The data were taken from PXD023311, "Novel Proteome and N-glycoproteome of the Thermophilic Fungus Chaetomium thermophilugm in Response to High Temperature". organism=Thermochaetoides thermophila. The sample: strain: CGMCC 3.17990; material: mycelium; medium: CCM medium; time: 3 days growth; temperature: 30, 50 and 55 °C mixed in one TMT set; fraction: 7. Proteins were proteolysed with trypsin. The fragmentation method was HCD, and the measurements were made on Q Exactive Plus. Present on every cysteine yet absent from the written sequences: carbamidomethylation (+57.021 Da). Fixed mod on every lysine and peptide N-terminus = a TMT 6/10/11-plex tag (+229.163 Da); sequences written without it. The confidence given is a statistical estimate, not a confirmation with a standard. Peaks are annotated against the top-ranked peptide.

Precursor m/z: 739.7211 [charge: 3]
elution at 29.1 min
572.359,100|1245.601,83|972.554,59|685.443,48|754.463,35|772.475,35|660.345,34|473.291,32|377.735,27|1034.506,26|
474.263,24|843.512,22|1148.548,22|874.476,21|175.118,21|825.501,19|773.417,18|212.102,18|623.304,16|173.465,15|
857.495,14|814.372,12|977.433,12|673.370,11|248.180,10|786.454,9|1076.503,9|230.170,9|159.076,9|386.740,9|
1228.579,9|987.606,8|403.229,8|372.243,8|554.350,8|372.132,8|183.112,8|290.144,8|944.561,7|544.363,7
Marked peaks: y1 +R (175.118), y2 +D (290.144), y3 +L (403.229), y4 +A (474.263), y5 +W (660.345), y7 +TL (874.476), y8 +C (1034.506), y9 +N (1148.548), y10 +P (1245.601), y10(2+) (623.304), b2 +AA (372.243), b3 +T (473.291), b4 +V (572.359), b5 +I (685.443), b6 +S (772.475), b7 +A (843.512), b8 +E (972.554), y10-NH3 (1228.579), b4-H2O (554.350), b6-H2O (754.463), b7-H2O (825.501), a4 (544.363), a8 (944.561), internal SA (159.076), internal PN (212.102), internal PNC (372.132), intact tag (230.170)
Ranking:
#1 AATVISAEPNCTLWALDR	0.99
Formula: C94[13C]4H158N25[15N]O30S; Matched intensity: 81%; Backbone bonds with an ion: 15 of 17; Source protein: cAMP-dependent protein kinase regulatory subunit (CTHT_0052350, G0SDM9); Taxon: Chaetomium thermophilum; Precursor neutral mass: 2216.141 Da; Order not shown by the fragments: A1-A2, T12-L13